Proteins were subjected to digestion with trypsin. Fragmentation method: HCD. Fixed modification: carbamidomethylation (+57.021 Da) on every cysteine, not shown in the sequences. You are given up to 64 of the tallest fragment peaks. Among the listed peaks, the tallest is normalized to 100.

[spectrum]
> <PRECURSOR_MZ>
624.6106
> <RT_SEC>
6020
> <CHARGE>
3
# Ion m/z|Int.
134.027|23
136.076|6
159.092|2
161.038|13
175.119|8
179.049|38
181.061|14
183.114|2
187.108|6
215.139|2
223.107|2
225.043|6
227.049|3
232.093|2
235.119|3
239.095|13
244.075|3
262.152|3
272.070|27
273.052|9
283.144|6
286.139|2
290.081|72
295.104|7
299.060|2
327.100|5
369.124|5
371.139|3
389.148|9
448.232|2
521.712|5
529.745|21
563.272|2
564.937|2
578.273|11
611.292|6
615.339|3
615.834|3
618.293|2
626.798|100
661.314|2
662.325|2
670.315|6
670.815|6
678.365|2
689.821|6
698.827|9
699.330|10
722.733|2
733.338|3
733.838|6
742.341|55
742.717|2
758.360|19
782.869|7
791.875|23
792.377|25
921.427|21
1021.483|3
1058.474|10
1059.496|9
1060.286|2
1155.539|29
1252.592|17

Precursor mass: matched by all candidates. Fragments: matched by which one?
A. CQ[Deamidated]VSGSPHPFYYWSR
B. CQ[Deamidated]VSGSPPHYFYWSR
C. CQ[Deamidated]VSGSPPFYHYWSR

Final answer: B, CQ[Deamidated]VSGSPPHYFYWSR. b and y ions matched in the spectrum: 15 for A, 18 for B and 16 for C.

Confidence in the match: firm
Assignments: y1 (175.119), y2 (262.152), y3 (448.232), y4 (611.292), y5 (758.360), y6 (921.427), y7 (1058.474), y7^2 (529.745), y8 (1155.539), y8^2 (578.273), y9 (1252.592), y9^2 (626.798), y10^2 (670.315), y11^2 (698.827), y12^2 (742.341), y13^2 (791.875), b2 (290.081), b3 (389.148), y10-H2O^2 (661.314), y11-H2O^2 (689.821), y12-H2O^2 (733.338), y13-H2O^2 (782.869), b2-H2O (272.070), b2-NH3 (273.052), b3-H2O (371.139), internal-VS (187.108), internal-SGS (232.093), internal-PH (235.119), Imm-Y (136.076), Imm-W (159.092), y10^2 iso1 (670.815), y11^2 iso1 (699.330), y12-H2O^2 iso1 (733.838), y13^2 iso1 (792.377)